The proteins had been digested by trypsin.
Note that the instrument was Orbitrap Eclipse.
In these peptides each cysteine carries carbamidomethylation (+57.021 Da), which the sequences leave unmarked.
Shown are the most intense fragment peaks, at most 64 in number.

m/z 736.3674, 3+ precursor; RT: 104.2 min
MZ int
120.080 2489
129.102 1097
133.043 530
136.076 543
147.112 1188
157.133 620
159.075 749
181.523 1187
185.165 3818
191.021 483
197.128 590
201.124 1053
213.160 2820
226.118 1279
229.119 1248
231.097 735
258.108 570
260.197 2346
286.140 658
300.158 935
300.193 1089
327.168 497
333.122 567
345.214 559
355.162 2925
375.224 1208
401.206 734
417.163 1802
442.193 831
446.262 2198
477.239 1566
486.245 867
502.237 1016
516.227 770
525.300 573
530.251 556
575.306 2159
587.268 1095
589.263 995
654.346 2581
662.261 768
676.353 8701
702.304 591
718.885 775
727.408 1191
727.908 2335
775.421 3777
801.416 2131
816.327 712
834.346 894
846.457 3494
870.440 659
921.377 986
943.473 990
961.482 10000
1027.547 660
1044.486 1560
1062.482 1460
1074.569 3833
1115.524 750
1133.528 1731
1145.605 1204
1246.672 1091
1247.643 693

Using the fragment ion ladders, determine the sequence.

The precursor at m/z 736.3674 with charge 3+ has a neutral mass of 2206.080 Da.

Reading from the C-terminal end, the y series starts at water plus a proton (19.018):
y1 147.112: +128.094 = K
y2 260.197: +113.085 = L/I
y3 375.224: +115.027 = D
y4 446.262: +71.038 = A
y5 575.306: +129.044 = E
y6 676.353: +101.047 = T
y7 775.421: +99.068 = V
y8 846.457: +71.036 = A
y9 961.482: +115.025 = D
y10 1074.569: +113.087 = L/I
y11 1145.605: +71.036 = A
Gap from the last y ion to MH+: 1061.48 = a gap that this step does not resolve

In the b series, reading runs from the N-terminus and begins at a proton (1.007):
b2 213.160: +212.153 = a gap (could be L/I + V, in either order)
b3 300.193: +87.033 = S
b5 525.300: +225.107 = a gap (could be P + Q, in either order)
b6 654.346: +129.046 = E
b7 801.416: +147.070 = F
b9 1062.482: +261.066 = a gap (could be C(+57.02) + T, or M(+15.99) + N, in either order)
b10 1133.528: +71.046 = A

Combined: <gap 212.153>S<gap 225.107>EF<gap 261.066>ALDAVTEADLK. These steps give only the mass of each gap. Any L could be I.

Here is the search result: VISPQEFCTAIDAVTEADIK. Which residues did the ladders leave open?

212.153 = VI (calculated 212.152)
225.107 = PQ (calculated 225.111)
261.066 = C[Carbamidomethyl]T (calculated 261.078)
Total: 2206.083 Da calculated, 2206.080 Da from the precursor.

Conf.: 0.99
Assigned peaks: 120.080 immonium F, 129.102 y1-H2O, 133.043 immonium C(cam), 147.112 y1, 185.165 a2, 201.124 int. IS, 213.160 b2, 226.118 int. PQ, 229.119 int. ID, 231.097 int. TE, 258.108 int. QE, 260.197 y2, 286.140 int. DAV, 300.193 b3, 333.122 int. CTA, 355.162 int. PQE, 375.224 y3, 401.206 int. TAID, 417.163 int. TEAD, 442.193 int. SPQE, 446.262 y4, 525.300 b5, 575.306 y5, 654.346 b6, 662.261 int. PQEFC, 676.353 y6, 775.421 y7, 801.416 b7, 846.457 y8, 943.473 y9-H2O, 961.482 y9, 1044.486 b9-H2O, 1062.482 b9, 1074.569 y10, 1115.524 b10-H2O, 1133.528 b10, 1145.605 y11